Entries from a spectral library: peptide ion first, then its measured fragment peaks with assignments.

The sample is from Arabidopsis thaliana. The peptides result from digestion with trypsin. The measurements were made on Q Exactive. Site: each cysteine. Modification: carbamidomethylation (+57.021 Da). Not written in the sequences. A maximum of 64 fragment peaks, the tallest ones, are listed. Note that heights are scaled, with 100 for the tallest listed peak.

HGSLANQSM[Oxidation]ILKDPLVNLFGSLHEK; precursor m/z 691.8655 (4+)
195.089 19 b2
199.181 26 internal IL-CO
200.139 19 internal NL-CO
201.124 9 internal SL
211.145 13 internal PL
227.175 32 internal IL
228.135 3 internal NL
244.165 8
258.108 12
267.109 15 internal HE
272.171 4
292.132 3 internal FGS
299.138 3
326.172 7 internal DPL
367.208 3 a4
395.203 33 b4
413.215 39 y3
436.197 30
443.238 14
466.242 28 b5
524.247 13
580.289 15 b6
584.353 18
599.261 69
613.337 8 y5
652.333 11 y6-H2O
661.307 3
670.353 80 y6
697.356 3 b13-H2O²⁺
697.845 4 b13-NH3²⁺
706.359 43 b13²⁺
708.348 13 b7
732.347 7
755.392 4
762.323 100
797.426 3
811.426 14 b15²⁺
817.420 91 y7
861.397 32
862.389 18
929.507 32
931.497 16
942.415 7 b9
961.461 14
991.503 3 b10-CH4SO
1027.509 7 y9-NH3
1042.591 13
1044.560 24 y9
1055.501 23 b10
1168.578 16 b11
1175.551 3
Match confidence: near certain

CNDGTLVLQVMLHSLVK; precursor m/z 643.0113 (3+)
133.043 61 a1
133.065 40
133.086 3
136.077 3
147.113 43 y1
175.118 13
185.165 45 internal LV-CO
213.160 21 internal LV
225.099 15 internal HS
228.135 12 internal QV
230.059 51
242.150 26 internal LQ
254.149 14
256.093 26
258.054 8 b2-NH3
275.080 20 b2
338.180 21 internal LHS
341.217 4 internal VLQ
369.175 20
389.185 7
390.107 40 b3
437.252 15 internal HSLV
446.295 34 y4
469.220 3 internal MLHS
513.139 37
530.169 14 b5-H2O
531.156 13
564.300 12
583.357 57 y5
598.232 7
626.229 20
654.383 19
681.370 16
696.439 35 y6
722.389 8
743.305 30 b7-NH3
760.329 9 b7
793.370 20
809.436 15
827.481 86 y7
926.549 59 y8
977.465 57
978.471 100
1021.580 4
1037.594 16
1038.579 4
1054.607 11 y9
1167.688 25 y10
1468.615 11
Match confidence: near certain